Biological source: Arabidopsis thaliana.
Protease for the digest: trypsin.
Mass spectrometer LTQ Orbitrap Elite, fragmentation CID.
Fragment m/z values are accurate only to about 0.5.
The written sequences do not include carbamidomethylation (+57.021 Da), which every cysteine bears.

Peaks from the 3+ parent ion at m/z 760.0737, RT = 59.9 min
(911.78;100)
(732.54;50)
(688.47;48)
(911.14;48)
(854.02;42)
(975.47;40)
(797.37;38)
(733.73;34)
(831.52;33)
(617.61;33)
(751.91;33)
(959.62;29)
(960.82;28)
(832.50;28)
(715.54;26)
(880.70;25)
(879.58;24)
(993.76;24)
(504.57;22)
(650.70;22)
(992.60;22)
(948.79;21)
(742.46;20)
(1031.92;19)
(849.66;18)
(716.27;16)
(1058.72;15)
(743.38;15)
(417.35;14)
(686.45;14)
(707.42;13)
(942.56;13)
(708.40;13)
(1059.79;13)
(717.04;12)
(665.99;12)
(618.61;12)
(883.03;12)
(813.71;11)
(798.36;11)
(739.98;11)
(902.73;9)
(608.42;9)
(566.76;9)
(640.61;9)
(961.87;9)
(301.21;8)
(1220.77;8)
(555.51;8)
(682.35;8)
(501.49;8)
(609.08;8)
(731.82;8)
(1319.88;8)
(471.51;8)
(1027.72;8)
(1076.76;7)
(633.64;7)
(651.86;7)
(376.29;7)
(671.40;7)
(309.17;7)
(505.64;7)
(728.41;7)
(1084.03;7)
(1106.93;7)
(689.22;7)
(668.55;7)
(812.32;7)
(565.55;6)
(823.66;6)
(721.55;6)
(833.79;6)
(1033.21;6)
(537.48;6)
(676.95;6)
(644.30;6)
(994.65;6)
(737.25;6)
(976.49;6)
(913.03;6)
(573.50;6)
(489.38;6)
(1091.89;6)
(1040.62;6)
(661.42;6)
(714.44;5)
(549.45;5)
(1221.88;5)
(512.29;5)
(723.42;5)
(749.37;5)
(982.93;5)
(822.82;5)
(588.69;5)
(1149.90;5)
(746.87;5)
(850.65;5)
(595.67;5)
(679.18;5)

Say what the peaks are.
[(732.54, "y7"), (688.47, "y19^3"), (911.14, "y17^2"), (975.47, "y18^2"), (797.37, "y15^2"), (831.52, "y8 or b15^2"), (617.61, "y6"), (959.62, "y9"), (504.57, "y5"), (650.70, "y18^3"), (948.79, "b8"), (1031.92, "y19^2"), (849.66, "b7"), (1058.72, "y10"), (417.35, "y4"), (686.45, "b6"), (1059.79, "y10 isotope"), (665.99, "y13^2"), (618.61, "y6 isotope"), (813.71, "y8-H2O"), (1220.77, "b11"), (555.51, "b5-H2O"), (609.08, "y12^2"), (1319.88, "b12"), (505.64, "y5 isotope"), (668.55, "b6-H2O"), (565.55, "y11^2"), (573.50, "b5"), (1221.88, "b11 isotope"), (1149.90, "b10"), (850.65, "b7 isotope")]

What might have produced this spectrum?
SELKDLYVNSAVQVDISGGRK
How sure: almost certain

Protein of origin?
Small ribosomal subunit protein eS7z (RPS7A, Q9C514), residues 39 to 59.

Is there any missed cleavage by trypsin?
It contains 2, located after K4 and R20.

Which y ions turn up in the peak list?
y4, y5, y6, y7, y9, y10, y11, y12, y13, y15, y17, y18 and y19.

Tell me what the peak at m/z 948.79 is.
Ion b8 is the peak at m/z 948.79: the first 8 residues (SELKDLYV), charge 1+.